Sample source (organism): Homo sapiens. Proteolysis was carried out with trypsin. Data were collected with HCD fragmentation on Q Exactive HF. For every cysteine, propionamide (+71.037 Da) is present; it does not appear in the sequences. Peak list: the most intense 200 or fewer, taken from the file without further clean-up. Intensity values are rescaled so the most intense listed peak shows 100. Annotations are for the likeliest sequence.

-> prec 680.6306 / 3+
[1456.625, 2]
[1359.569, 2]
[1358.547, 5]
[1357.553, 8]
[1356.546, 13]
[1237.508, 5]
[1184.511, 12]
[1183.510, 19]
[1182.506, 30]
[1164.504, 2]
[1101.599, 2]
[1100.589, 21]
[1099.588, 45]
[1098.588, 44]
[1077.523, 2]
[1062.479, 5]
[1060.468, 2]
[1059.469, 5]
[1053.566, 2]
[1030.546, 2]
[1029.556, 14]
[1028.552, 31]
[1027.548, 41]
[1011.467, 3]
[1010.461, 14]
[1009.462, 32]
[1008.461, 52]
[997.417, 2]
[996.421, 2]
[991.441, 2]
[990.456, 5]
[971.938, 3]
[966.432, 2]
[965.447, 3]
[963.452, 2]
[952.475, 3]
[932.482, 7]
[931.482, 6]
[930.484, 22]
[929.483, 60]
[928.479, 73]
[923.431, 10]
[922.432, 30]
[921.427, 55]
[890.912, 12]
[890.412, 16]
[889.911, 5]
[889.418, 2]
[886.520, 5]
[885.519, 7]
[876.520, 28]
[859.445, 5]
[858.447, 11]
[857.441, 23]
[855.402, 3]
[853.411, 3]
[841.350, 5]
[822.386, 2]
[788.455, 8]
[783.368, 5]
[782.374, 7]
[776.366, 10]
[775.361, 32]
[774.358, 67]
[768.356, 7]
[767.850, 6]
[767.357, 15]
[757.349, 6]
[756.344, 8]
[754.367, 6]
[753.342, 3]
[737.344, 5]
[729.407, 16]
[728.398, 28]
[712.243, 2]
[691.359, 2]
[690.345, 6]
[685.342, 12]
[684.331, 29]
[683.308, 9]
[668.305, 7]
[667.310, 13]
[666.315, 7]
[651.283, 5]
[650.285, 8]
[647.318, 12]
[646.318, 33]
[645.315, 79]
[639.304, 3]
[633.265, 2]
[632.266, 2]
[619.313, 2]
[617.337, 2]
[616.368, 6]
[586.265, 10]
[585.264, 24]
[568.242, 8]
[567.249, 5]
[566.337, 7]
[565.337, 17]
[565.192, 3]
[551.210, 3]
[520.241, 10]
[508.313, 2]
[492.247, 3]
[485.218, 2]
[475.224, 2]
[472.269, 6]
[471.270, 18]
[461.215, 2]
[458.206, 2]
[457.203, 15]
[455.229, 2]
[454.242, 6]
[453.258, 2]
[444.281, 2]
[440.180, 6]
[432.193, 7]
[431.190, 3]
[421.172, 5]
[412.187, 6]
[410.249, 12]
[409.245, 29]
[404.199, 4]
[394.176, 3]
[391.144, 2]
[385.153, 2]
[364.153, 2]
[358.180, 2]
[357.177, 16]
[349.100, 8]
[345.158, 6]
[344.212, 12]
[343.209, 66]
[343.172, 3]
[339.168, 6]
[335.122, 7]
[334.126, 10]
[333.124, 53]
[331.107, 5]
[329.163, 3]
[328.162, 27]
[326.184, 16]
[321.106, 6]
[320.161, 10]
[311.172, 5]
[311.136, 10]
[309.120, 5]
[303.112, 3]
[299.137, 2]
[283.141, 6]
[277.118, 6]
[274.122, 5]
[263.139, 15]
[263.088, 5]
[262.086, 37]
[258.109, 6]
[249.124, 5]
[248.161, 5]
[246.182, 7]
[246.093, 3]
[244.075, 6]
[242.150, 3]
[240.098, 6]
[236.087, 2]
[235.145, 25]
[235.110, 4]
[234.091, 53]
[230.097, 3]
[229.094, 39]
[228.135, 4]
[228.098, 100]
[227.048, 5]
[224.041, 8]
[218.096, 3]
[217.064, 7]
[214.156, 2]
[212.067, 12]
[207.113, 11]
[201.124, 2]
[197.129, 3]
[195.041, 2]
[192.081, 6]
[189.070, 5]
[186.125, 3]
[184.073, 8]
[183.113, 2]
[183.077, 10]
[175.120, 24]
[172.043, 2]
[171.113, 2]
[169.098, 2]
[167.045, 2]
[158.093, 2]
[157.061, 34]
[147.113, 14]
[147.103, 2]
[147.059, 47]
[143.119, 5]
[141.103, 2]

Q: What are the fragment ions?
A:
158.093 y1-NH3
175.120 y1
212.067 b2-NH3
229.094 b2
230.097 b2 isotope
311.136 b3-NH3
326.184 y3-NH3
328.162 b3
329.163 b3 isotope
339.168 VEQ-H2O internal
343.209 y3
344.212 y3 isotope
357.177 VEQ internal
358.180 VEQ internal isotope
364.153 SFE internal
440.180 b4-NH3
453.258 y4-H2O
454.242 y4-NH3
457.203 b4
458.206 b4 isotope
461.215 y7++
471.270 y4
472.269 y4 isotope
567.249 b5-H2O
568.242 b5-NH3
585.264 b5
586.265 b5 isotope
645.315 y5
646.318 y5 isotope
647.318 y5 2nd isotope
667.310 b6-NH3
684.331 b6
756.344 y6-H2O
757.349 y6-H2O isotope
774.358 y6
775.361 y6 isotope
776.366 y6 2nd isotope
841.350 b7-NH3
921.427 y7
922.432 y7 isotope
923.431 y7 2nd isotope
990.456 y8-H2O
991.441 y8-NH3
1008.461 y8
1009.462 y8 isotope
1010.461 y8 2nd isotope
1011.467 y8 3rd isotope
1164.504 y9-H2O
1182.506 y9
1183.510 y9 isotope
1184.511 y9 2nd isotope
1356.546 y10
1357.553 y10 isotope
1358.547 y10 2nd isotope

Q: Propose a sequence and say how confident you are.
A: NNVEQVCCSFECQPAR - 0.99
Likely also present: SCAVAEYGVYVK (2+, m/z 680.33): y1 147.113, y2 246.182, b2 262.086, b3 333.124, y3 409.245, b4 432.193, y4 508.313, y5 565.337, y6 728.398, y7 857.441, y8 928.479, y9 1027.548, y10 1098.588